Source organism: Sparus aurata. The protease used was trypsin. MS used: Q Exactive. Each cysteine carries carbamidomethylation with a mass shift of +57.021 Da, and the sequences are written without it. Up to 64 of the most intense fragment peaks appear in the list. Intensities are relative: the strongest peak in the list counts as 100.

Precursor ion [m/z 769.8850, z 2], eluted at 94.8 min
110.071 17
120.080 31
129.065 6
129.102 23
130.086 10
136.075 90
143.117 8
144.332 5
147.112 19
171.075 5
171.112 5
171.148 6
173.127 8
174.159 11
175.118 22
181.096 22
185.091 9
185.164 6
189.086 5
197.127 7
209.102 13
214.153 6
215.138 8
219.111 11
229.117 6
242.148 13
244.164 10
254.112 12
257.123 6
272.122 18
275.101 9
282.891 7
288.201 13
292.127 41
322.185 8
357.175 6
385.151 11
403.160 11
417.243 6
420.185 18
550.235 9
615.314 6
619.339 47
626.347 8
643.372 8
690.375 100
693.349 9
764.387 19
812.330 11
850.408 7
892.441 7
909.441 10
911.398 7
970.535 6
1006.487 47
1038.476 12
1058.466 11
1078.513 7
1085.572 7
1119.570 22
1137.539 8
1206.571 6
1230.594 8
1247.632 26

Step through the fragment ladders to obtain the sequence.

From precursor m/z 769.8850 and charge 2+, the neutral mass comes to 1537.755 Da.

y series, C-terminal residue first, counted from water plus a proton (19.018):
y1 175.118: +156.100 = R
y2 288.201: +113.083 = L/I
y3 417.243: +129.042 = E
y5 693.349: +276.106 = possibly E + F (order not shown)
y6 764.387: +71.038 = A
y7 892.441: +128.054 = Q
y8 1006.487: +114.046 = N
y9 1119.570: +113.083 = L/I
y10 1247.632: +128.062 = Q
What remains between the final y ion and the whole peptide (MH+)? 291.13 = possibly Q + Y (order not shown)

Here is the b series, read from the N-terminus and starting from a proton (1.007):
b2 292.127: +291.120 = possibly Q + Y (order not shown)
b3 420.185: +128.058 = Q

Putting the steps together: <291.120>QLNQA<276.106>ELR. This is not a full sequence. I and L are not distinguished.

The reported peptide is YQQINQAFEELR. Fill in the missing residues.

YQ weighs 291.122, for the gap of 291.120.
FE weighs 276.111, for the gap of 276.106.
Its calculated mass is 1537.753 Da, and the precursor gives 1537.755.

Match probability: 99%
Fragment assignments: 120.080 (immonium F), 136.075 (immonium Y), 175.118 (y(1)), 214.153 (internal-QI-CO), 219.111 (internal-AF), 242.148 (internal-QI), 257.123 (internal-QQ), 275.101 (b(2)-NH3), 288.201 (y(2)), 292.127 (b(2)), 403.160 (b(3)-NH3), 417.243 (y(3)), 420.185 (b(3)), 615.314 (y(10)-H2O²⁺), 693.349 (y(5)), 764.387 (y(6)), 892.441 (y(7)), 1006.487 (y(8)), 1119.570 (y(9)), 1230.594 (y(10)-NH3), 1247.632 (y(10))